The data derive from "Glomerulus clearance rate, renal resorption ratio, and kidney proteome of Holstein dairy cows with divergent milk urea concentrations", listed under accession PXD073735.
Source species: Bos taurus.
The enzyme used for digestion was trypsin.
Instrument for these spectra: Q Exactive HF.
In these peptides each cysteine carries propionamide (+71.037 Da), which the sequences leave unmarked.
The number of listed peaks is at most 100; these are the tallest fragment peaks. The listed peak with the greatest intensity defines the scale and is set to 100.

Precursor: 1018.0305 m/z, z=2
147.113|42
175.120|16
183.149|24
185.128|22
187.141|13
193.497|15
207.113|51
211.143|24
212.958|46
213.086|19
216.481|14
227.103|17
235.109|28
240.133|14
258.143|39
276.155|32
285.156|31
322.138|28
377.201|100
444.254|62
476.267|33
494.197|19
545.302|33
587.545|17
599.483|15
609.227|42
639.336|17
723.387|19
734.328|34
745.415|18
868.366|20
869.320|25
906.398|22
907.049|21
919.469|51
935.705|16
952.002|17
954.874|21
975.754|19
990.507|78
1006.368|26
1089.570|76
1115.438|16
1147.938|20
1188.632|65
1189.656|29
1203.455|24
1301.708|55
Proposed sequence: LAAESDFIVVACSLTPATR
Estimated probability: 0.99
PTMs: only the fixed ones
Mass error: +0.4 ppm
Share of listed intensity explained: 34%
Protein match: Glyoxylate reductase/hydroxypyruvate reductase (GRHPR, F1MB84)
Location: 205-223
Annotation: 175.120: y1 +R, 444.254: y4 +PAT, 545.302: y5 +T, 745.415: y7 +SL, 919.469: y8 +C, 990.507: y9 +A, 1089.570: y10 +V, 1188.632: y11 +V, 1301.708: y12 +I, 185.128: b2 +LA, 734.328: b7